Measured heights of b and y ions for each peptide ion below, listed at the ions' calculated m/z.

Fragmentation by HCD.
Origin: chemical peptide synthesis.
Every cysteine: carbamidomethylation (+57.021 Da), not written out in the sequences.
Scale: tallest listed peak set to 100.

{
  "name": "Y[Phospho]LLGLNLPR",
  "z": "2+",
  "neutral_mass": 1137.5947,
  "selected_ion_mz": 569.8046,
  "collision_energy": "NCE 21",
  "productMz": [175.119,272.172,357.121,385.256,391.748,448.290,470.205,499.299,527.227,612.383,640.311,669.404,754.354,782.488,867.438],
  "relInt": [2,37,61,11,20,4,26,30,12,14,13,100,8,62,22],
  "annotation": ["y1","y2","b2","y3","y7++","y8++","b3","y4","b4","y5","b5","y6","b6","y7","b7"]
}

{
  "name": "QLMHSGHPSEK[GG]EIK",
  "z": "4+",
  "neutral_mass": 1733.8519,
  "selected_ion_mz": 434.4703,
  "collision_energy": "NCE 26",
  "productMz": [147.113,242.150,255.628,260.197,315.506,389.239,396.185,454.897,472.756,498.577,510.249,530.256,536.272,541.285,552.748,569.796,613.312,631.377,673.817,681.842,760.420,791.362,847.452,944.505],
  "relInt": [22,3,1,36,3,5,7,14,100,16,7,5,22,8,11,3,25,7,2,12,8,2,11,12],
  "annotation": ["y1","b2","b4++","y2","y7+++","y3","b7++","y11+++","y7++","y12+++","b4","b13+++","y13+++","y8++","b10++","y9++","y10++","y4","b11++","y11++","y5","b7","y6","y7"]
}

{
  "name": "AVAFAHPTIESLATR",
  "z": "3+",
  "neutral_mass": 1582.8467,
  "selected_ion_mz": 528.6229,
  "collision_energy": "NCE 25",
  "productMz": [171.113,242.150,347.204,494.277,547.320,562.807,598.325,671.859,676.362,707.378,756.912,987.547],
  "relInt": [24,4,3,2,3,4,4,14,2,100,2,6],
  "annotation": ["b2","b3","y3","y9++","y5","y10++","y11++","y12++","y6","y13++","y14++","y9"]
}

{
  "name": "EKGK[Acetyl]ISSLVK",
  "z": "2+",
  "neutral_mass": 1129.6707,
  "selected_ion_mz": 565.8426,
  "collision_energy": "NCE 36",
  "productMz": [147.113,246.181,258.145,315.166,359.265,386.714,446.297,485.272,501.321,533.329,598.356,646.413,685.388,772.420,816.519,873.540,885.504,984.572],
  "relInt": [77,43,8,7,10,1,18,9,29,55,8,49,1,11,12,100,13,3],
  "annotation": ["y1","y2","b2","b3","y3","b7++","y4","b4","y9++","y5","b5","y6","b6","b7","y7","y8","b8","b9"]
}

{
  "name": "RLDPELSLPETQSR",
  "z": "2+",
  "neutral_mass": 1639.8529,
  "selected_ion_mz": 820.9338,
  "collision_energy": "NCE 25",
  "productMz": [175.119,270.192,385.219,491.257,611.315,717.353,924.515,1030.553,1150.610,1256.648,1371.675,1466.749],
  "relInt": [2,2,100,8,3,2,5,4,4,81,1,2],
  "annotation": ["y1","b2","b3","y4","b5","y6","b8","y9","b10","y11","y12","b13"]
}

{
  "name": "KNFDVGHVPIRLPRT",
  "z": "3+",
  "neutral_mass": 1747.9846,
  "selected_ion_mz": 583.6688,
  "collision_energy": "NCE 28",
  "productMz": [120.066,243.145,390.214,399.698,426.774,449.233,476.309,505.241,544.838,573.349,604.309,622.883,680.396,753.931,810.952,852.541,897.458],
  "relInt": [12,6,4,3,4,2,2,7,3,24,2,46,28,59,100,1,1],
  "annotation": ["y1","b2","b3","b7++","y7++","b8++","y8++","b4","y9++","y10++","b5","y11++","y12++","y13++","y14++","y7","b8"]
}

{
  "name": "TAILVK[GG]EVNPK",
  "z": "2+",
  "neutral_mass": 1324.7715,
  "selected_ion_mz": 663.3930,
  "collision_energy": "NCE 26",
  "productMz": [147.113,173.092,244.166,286.176,358.208,399.260,414.732,457.277,464.267,498.329,520.809,577.351,586.320,612.869,740.466,828.457,869.509,927.526,968.578,1040.610,1082.620,1153.694],
  "relInt": [2,29,39,64,35,41,3,13,16,20,51,61,31,6,11,100,6,96,17,86,21,15],
  "annotation": ["y1","b2","y2","b3","y3","b4","y6++","y4","y7++","b5","y8++","y9++","y5","y10++","b6","y6","b7","y7","b8","y8","b9","y9"]
}

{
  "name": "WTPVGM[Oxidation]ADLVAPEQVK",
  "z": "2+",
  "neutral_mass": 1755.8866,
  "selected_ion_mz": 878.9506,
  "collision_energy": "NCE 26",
  "productMz": [147.113,246.181,288.134,374.240,484.255,600.335,671.372,735.387,770.441,785.911,883.525,998.552,1069.589,1086.529,1157.566,1216.624,1273.646,1372.714,1469.767],
  "relInt": [2,2,6,2,1,24,19,100,7,6,5,6,7,1,2,3,13,2,9],
  "annotation": ["y1","y2","b2","y3","b4","y5","y6","y14++","y7","y15++","y8","y9","y10","b10","b11","y11","y12","y13","y14"]
}

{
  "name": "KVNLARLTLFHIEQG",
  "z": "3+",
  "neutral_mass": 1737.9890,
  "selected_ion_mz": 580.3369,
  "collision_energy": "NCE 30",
  "productMz": [204.098,228.171,333.140,505.329,578.864,642.857,647.393,699.399,703.935,756.420,768.456,805.954,1156.720],
  "relInt": [41,7,10,5,21,4,100,4,35,42,58,35,12],
  "annotation": ["y2","b2","y3","b9++","b10++","y11++","b11++","y12++","b12++","y13++","b13++","y14++","b10"]
}

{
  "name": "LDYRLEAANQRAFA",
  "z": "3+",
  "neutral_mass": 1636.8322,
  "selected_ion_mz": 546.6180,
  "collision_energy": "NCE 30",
  "productMz": [229.118,237.123,308.160,331.187,353.685,389.204,395.708,431.227,464.262,466.745,548.283,592.320,623.836,665.847,701.365,705.368,706.363,762.881,774.900,777.400,790.409,848.437,861.446,932.484,977.480,1046.526],
  "relInt": [21,13,2,3,3,2,14,11,17,3,4,27,6,17,37,100,77,100,23,19,21,12,28,15,3,4],
  "annotation": ["b2","y2","y3","b5++","y6++","y7++","b6++","b7++","y4","b8++","b4","y5","y11++","b11++","b12++","y12++","y6","y13++","b13++","y7","b6","y8","b7","b8","y9","b9"]
}

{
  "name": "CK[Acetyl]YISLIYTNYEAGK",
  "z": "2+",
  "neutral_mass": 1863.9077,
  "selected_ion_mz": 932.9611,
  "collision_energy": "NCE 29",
  "productMz": [147.113,204.134,275.171,331.143,404.214,494.207,567.277,607.291,681.320,694.323,782.368,807.407,945.431,1058.515,1171.599,1258.631,1371.715,1534.779],
  "relInt": [2,8,11,84,9,100,9,19,16,4,27,8,56,35,23,73,34,34],
  "annotation": ["y1","y2","y3","b2","y4","b3","y5","b4","y6","b5","y7","b6","y8","y9","y10","y11","y12","y13"]
}

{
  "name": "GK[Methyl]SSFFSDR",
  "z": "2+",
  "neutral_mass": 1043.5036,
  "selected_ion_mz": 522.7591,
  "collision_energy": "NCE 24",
  "productMz": [175.119,200.139,287.171,374.203,377.178,494.248,521.272,524.246,668.340,671.315,755.372,758.347,845.379,870.399],
  "relInt": [63,46,14,7,6,12,9,14,7,12,4,24,100,54],
  "annotation": ["y1","b2","b3","b4","y3","y8++","b5","y4","b6","y5","b7","y6","y7","b8"]
}